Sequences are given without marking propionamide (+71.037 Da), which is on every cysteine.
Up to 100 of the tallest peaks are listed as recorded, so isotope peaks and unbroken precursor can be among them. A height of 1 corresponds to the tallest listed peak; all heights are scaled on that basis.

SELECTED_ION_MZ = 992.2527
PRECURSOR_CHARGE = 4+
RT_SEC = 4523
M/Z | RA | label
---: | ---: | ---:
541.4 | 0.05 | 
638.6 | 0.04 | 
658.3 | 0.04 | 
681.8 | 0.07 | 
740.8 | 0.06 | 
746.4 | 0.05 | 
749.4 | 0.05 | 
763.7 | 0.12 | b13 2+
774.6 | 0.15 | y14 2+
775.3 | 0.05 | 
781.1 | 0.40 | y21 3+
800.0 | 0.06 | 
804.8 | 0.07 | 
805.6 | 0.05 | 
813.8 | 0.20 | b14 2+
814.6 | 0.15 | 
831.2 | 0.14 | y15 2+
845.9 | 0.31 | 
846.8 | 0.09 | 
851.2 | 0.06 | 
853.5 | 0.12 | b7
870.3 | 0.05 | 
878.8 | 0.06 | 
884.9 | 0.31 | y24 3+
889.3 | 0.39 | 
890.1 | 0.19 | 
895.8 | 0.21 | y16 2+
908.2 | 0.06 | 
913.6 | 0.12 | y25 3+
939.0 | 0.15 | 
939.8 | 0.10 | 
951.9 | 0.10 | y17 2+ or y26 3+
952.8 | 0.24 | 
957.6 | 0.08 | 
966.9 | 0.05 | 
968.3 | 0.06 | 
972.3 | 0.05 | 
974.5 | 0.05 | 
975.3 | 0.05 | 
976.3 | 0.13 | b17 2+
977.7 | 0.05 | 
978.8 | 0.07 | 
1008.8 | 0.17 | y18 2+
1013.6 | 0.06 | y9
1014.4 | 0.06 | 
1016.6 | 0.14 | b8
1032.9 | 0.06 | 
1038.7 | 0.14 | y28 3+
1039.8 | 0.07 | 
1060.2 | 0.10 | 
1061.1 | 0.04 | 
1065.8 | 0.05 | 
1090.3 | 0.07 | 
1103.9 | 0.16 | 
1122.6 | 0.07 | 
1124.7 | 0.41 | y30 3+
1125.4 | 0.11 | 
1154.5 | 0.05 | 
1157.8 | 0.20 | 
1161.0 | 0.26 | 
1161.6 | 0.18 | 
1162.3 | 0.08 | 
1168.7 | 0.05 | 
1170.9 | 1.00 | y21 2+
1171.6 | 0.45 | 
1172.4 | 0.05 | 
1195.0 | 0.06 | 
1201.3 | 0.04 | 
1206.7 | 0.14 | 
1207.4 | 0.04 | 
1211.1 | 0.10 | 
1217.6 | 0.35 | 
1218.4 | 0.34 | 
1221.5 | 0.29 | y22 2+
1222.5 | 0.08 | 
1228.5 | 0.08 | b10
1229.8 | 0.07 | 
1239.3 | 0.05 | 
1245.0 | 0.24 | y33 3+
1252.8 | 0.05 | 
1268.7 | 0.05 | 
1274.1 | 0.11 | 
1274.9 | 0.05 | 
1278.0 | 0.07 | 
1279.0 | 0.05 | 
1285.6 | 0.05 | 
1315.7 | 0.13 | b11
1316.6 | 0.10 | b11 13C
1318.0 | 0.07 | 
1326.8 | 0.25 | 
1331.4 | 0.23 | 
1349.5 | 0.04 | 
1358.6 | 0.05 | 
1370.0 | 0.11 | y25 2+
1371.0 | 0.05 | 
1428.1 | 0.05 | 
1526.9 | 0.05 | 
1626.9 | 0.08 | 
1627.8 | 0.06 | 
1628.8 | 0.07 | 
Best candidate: FSDFVTRYPDSPLTPNIILELGQSYVSLHDDLSAR - 0.99
Formula: C179H273N45O57 | Calculated mass: 3964.9847 Da | Mass error: -0.8 ppm | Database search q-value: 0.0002 | Neutral mass: 3964.982 Da | Residues the ladder does not order: F1-S2, D3-V5, T6-R7, P9-D10, P12-L13, P15-I17, G22-V26, S27-R35

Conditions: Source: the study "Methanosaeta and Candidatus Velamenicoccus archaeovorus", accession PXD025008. Sample conditions: run type: fraction series; organism: Methanosaeta and Candidatus Velamenicoccus archaeovorus (enrichment culture); material: cells; medium: methanogenic medium with limonene as carbon source; extract: 10 000 S pellet (10kS cells); fraction: gel slice 04. The digest was prepared with trypsin. Precursors were fragmented using CID; instrument: LTQ Orbitrap Velos. Fragments were measured at unit resolution, so match them within 0.5 m/z.